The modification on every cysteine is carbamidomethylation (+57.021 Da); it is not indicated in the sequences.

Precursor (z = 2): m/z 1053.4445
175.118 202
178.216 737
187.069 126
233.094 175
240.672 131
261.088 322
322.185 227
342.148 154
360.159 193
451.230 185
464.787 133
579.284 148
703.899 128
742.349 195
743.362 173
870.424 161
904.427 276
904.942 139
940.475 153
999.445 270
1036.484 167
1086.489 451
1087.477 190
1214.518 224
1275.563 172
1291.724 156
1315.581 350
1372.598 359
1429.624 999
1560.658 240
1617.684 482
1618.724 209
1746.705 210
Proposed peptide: EMVEGMGGTQSEQYQEFR, probability 0.99
Mods: none; Calculated monoisotopic mass: 2104.8830 Da; Cleavages seen: 14 of 17; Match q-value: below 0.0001; Protein: Phosphatidylinositol 3-kinase catalytic subunit type 3 (PIK3C3, Q8NEB9); Protein positions: 782-799; Protein's organism: Homo sapiens; Measured neutral mass: 2104.874 Da; Stretches of unproven order: E1-M2, T9-Q10, E12-Q13
Marked peaks: 1429.62: y12+, 1617.68: y14+, 1086.49: y8+, 1372.60: y11+, 1315.58: y10+, 261.09: b2+, 999.45: y7+, 1560.66: y13+, 322.19: y2+, 1746.71: y15+, 175.12: y1+, 742.35: y5+, 360.16: b3+, 451.23: y3+, 233.09: a2+, 342.15: b3-H2O+, 579.28: y4+, 187.07: int. EG

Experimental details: Source species: Homo sapiens. Experimental condition: material: retinal pigment epithelium, organelle-enriched fraction; clinical group: no AMD (Minnesota Grading System stage 1). The digestion used trypsin. Data were collected on Orbitrap Fusion Lumos.